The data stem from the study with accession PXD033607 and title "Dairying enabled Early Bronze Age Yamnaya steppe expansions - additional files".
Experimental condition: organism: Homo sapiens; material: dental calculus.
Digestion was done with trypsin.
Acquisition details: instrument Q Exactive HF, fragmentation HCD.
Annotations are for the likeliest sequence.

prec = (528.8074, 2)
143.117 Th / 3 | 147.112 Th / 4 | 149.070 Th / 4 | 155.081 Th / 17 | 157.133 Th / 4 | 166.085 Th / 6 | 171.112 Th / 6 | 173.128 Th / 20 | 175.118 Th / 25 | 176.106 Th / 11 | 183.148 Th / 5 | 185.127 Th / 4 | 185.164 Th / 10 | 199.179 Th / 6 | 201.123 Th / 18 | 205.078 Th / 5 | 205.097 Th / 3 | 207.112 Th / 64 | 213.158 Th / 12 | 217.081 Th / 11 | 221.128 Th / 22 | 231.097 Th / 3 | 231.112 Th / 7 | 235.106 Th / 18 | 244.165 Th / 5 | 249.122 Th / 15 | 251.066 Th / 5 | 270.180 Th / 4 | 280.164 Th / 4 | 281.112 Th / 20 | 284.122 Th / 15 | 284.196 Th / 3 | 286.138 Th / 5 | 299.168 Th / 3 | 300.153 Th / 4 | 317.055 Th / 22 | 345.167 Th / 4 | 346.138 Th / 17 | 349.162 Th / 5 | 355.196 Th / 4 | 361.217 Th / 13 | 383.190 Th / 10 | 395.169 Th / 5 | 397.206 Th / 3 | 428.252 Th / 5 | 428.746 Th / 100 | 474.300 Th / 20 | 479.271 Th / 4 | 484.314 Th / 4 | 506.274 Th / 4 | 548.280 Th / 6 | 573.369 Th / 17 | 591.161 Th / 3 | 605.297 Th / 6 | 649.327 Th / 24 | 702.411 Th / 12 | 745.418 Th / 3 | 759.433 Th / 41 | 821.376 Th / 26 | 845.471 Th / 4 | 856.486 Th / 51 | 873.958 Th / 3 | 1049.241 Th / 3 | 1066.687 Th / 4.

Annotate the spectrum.
175.118 = y1; 361.217 = y3; 474.300 = y4; 573.369 = y5; 702.411 = y6; 759.433 = y7; 856.486 = y8; 428.746 = y8^2+; 479.271 = y9^2+; 201.123 = b2; 355.196 = b4; 280.164 = b3-18; 173.128 = a2; 270.180 = a3; 155.081 = int PG; 185.164 = int VI-28; 213.158 = int VI; 284.122 = int PGQ[+0.9840]; 286.138 = int GQ[+0.9840]V; 383.190 = int PGQ[+0.9840]V

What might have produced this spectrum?
VTPGQ[+0.9840]VISVR
Estimated confidence: 99%

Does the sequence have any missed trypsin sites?
No.

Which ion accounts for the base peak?
It is y8^2+ at m/z 428.746: the last 8 residues (PGQVISVR), charge 2+.

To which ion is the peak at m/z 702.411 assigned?
m/z 702.411, ion y6, the last 6 residues (QVISVR), charge 1+.